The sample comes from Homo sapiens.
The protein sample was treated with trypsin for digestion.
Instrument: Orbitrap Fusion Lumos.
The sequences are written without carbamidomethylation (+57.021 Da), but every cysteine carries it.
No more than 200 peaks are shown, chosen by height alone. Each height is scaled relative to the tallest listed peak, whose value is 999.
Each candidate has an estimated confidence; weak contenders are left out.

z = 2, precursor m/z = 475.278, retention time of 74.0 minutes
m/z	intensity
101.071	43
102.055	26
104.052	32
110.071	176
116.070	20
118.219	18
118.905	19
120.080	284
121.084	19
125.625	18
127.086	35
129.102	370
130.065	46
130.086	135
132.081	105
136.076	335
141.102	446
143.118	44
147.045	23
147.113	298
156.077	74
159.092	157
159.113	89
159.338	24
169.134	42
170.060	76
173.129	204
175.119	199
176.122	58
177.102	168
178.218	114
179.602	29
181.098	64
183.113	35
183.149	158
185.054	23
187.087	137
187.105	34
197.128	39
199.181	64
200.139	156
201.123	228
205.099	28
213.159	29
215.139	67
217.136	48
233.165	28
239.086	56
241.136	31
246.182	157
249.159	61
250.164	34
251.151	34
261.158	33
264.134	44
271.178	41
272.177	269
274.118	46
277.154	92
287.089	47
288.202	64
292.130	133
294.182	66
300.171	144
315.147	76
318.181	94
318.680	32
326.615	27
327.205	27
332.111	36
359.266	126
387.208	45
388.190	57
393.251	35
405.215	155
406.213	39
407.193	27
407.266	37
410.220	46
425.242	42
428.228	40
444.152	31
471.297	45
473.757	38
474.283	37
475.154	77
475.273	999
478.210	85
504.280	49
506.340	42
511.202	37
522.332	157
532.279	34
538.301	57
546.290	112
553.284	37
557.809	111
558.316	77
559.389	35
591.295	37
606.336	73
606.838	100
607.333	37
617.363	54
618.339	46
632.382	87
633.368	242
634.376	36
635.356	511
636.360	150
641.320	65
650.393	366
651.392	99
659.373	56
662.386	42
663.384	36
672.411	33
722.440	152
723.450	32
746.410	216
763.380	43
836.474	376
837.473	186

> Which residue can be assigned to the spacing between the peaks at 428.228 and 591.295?
It works out to 163.067, which fits tyrosine (Y) (residue mass 163.063).

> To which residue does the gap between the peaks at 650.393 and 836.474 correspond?
The match is tryptophan (W): gap 186.081, residue mass 186.079.

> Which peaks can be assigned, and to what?
147.113 y1
246.182 y2
359.266 y3
522.332 y4
650.393 y5
836.474 y6
300.171 b2
428.228 b3
591.295 b4
129.102 y1-18
130.086 y1-17
633.368 y5-17
410.220 b3-18
272.177 a2
405.215 internal QYL
478.210 internal WQY
504.280 internal QYLV
101.071 immonium Q
136.076 immonium Y
159.092 immonium W
634.376 y5-17 M+1
651.392 y5 M+1
837.473 y6 M+1

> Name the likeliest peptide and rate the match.
LWQYLVK
Certainty: confident, 99%